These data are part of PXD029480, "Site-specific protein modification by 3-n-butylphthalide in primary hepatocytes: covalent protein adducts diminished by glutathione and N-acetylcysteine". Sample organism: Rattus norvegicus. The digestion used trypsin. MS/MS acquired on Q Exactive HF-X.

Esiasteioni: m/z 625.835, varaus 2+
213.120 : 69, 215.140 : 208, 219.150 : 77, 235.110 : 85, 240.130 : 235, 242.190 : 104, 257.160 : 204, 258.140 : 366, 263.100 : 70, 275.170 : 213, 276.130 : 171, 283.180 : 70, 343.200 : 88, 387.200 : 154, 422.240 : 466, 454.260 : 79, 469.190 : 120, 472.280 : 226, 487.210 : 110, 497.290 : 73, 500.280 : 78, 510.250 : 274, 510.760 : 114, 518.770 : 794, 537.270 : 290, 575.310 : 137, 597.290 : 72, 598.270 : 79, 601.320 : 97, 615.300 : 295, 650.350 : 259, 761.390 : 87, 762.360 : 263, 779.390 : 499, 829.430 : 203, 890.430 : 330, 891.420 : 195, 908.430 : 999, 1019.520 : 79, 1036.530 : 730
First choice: TLKEELDFQK (99%)
Modified residues: none | Elemental formula: C56H91N13O19 | Monoisotopic mass: 1249.6554 Da | Intensity explained: 74% | Cleavages seen: 8 of 9 | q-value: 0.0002 | Precursor neutral mass: 1249.655 Da | Stretches of unproven order: Q9-K10
Fragment annotation: {"215.140": "b2+", "235.110": "internal DF-CO", "257.160": "y2-H2O+", "263.100": "internal DF", "275.170": "y2+", "422.240": "y3+", "454.260": "b4-H2O+", "472.280": "b4+", "510.250": "y8-NH3++", "518.770": "y8++", "537.270": "y4+", "575.310": "y9++", "601.320": "b5+", "650.350": "y5+", "761.390": "y6-H2O+", "762.360": "y6-NH3+", "779.390": "y6+", "829.430": "b7+", "890.430": "y7-H2O+", "891.420": "y7-NH3+", "908.430": "y7+", "1036.530": "y8+"}